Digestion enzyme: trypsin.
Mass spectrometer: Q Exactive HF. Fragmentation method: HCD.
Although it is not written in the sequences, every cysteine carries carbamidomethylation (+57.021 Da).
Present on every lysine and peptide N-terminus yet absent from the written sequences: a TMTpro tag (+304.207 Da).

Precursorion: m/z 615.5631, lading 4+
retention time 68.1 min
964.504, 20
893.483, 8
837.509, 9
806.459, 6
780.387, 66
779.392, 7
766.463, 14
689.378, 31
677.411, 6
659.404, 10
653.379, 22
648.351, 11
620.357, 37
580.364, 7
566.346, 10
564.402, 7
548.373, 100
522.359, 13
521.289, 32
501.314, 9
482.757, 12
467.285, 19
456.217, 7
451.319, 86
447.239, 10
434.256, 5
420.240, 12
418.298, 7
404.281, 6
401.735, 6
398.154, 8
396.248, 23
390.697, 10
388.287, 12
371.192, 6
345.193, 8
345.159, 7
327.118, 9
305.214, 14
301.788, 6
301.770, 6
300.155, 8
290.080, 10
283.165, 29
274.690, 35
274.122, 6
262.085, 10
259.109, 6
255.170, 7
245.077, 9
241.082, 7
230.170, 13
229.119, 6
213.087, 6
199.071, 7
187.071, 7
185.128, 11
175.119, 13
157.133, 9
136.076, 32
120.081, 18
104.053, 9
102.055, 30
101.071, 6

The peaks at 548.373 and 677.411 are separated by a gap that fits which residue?
Here the gap is 129.038, a match for glutamate (E) with its residue mass of 129.043.

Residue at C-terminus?
Lysine, i.e. K.

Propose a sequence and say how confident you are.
{"DTVCIALADETCEEPK": "99%"}

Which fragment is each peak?
102.055 (Imm-E) | 157.133 (internal IA-CO) | 185.128 (internal IA) | 187.071 (internal AD) | 245.077 (internal DE) | 262.085 (internal TC) | 274.122 (internal CI) | 274.690 (y2²⁺) | 290.080 (internal CE) | 300.155 (internal LAD) | 305.214 (cleaved tag) | 345.159 (internal CIA) | 371.192 (internal ALAD) | 420.240 (b1) | 451.319 (y1) | 521.289 (b2) | 548.373 (y2) | 620.357 (b3) | 659.404 (y3-H2O) | 677.411 (y3) | 780.387 (b4) | 806.459 (y4) | 964.504 (b6)